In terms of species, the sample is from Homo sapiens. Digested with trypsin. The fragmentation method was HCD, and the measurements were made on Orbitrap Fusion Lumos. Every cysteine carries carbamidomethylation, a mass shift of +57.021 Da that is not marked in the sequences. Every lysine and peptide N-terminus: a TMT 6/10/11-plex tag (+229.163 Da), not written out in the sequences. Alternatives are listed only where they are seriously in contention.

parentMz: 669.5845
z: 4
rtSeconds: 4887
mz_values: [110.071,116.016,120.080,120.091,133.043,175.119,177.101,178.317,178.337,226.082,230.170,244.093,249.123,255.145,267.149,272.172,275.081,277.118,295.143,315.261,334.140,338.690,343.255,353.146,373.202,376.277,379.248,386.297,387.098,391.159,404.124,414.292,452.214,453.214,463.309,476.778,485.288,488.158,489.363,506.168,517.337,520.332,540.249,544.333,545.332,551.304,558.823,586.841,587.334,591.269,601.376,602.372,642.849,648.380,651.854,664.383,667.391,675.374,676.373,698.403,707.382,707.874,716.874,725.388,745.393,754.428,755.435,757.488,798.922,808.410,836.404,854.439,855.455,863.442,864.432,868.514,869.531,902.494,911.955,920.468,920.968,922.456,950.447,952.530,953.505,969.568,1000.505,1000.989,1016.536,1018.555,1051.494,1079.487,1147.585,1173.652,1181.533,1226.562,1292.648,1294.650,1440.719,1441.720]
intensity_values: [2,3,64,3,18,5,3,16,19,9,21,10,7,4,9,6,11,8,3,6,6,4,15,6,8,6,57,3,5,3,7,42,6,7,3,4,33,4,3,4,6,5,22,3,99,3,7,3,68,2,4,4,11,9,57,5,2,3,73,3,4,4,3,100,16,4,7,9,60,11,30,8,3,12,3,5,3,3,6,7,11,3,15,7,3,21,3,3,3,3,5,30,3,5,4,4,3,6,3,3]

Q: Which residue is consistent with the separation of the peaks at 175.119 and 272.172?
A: Measured gap 97.053 versus residue mass 97.053: a match to proline (P).

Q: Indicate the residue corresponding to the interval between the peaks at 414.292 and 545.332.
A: Gap: 131.040 | Match: methionine (M) | Residue mass: 131.040

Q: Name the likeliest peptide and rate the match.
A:
  IAMMCNEFFEGFPDKQPR	firm, 99%

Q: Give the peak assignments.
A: Imm-F = 120.080, Imm-C(cam) = 133.043, y(1) = 175.119, NE-H2O internal = 226.082, intact tag = 230.170, NE internal = 244.093, EF-CO internal = 249.123, y(2)-NH3 = 255.145, FF-CO internal = 267.149, y(2) = 272.172, CN internal = 275.081, EF internal = 277.118, FF internal = 295.143, a(1) = 315.261, FEG internal = 334.140, b(1) = 343.255, y(4)^2 = 379.248, a(2) = 386.297, NEF internal = 391.159, CNE internal = 404.124, b(2) = 414.292, y(6)-NH3^2 = 476.778, y(6)^2 = 485.288, a(3) = 517.337, b(3) = 545.332, y(7)^2 = 558.823, y(8)^2 = 587.334, y(9)-H2O^2 = 642.849, a(4) = 648.380, y(9)^2 = 651.854, b(4) = 676.373, PDKQ internal = 698.403, y(10)-NH3^2 = 716.874, y(10)^2 = 725.388, y(4) = 757.488, y(11)^2 = 798.922, a(5) = 808.410, b(5) = 836.404, y(12)-H2O^2 = 854.439, y(12)^2 = 863.442, y(13)-NH3^2 = 911.955, y(13)^2 = 920.468, y(13)^2 13C = 920.968, a(6) = 922.456, b(6) = 950.447, y(6) = 969.568, a(7) = 1051.494, b(7) = 1079.487, y(8) = 1173.652, b(8) = 1226.562

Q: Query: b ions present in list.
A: b1, b2, b3, b4, b5, b6, b7 and b8.

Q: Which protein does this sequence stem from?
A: Protein S100-A4 (S100A4, P26447), residues 82 to 99.

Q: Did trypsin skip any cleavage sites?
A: 1, C-terminal to K15.